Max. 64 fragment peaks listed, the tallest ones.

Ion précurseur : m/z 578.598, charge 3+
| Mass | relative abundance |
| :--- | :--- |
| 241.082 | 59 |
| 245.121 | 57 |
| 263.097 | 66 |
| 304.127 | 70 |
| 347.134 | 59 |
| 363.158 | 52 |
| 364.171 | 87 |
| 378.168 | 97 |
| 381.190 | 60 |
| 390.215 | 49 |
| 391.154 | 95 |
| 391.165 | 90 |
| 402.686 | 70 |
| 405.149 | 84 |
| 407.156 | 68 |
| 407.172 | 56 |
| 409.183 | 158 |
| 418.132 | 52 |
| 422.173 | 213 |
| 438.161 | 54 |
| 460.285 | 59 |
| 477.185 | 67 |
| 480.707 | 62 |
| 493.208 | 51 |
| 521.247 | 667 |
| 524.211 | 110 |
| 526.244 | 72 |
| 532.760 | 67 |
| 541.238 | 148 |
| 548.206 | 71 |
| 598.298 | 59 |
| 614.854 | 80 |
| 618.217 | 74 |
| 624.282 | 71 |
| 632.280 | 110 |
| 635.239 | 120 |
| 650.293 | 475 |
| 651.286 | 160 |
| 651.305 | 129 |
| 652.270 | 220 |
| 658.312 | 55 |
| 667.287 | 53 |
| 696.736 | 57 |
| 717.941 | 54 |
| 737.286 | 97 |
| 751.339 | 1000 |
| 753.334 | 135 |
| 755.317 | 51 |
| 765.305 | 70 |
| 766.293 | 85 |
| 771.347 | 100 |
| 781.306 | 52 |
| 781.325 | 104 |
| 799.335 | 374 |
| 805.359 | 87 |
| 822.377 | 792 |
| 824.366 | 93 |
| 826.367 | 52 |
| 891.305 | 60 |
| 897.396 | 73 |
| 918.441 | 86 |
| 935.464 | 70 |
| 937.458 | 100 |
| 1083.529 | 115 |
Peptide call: NFFDQFLATEVC(+57.02)SR
Reliability: confident, 99%
Monoisotopic mass: 1732.7879 Da | Bonds covered: 8 of 13 | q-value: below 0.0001 | Species: Homo sapiens | Termini: one end was not made by the enzyme | Stretches of unproven order: N1-F3, V11-R14
Marked peaks:
m/z 245.12: y2-NH3
m/z 347.13: internal VC(+57.02)S
m/z 381.19: a3
m/z 402.69: y7-H2O++
m/z 405.15: y3-NH3
m/z 409.18: b3
m/z 521.25: y4
m/z 524.21: b4
m/z 532.76: y9-H2O++
m/z 632.28: y5-H2O
m/z 635.24: b5-NH3
m/z 650.29: y5
m/z 652.27: b5
m/z 751.34: y6
m/z 771.35: a6
m/z 781.33: b6-H2O
m/z 799.34: b6
m/z 805.36: y7-NH3
m/z 822.38: y7
m/z 918.44: y8-NH3
m/z 935.46: y8

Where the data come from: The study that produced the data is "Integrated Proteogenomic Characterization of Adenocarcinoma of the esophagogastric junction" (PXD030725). The sample comes from Homo sapiens. Experimental condition: material: esophagogastric junction tissue. The digest was prepared with trypsin. Mass spectrometer used: autoflex.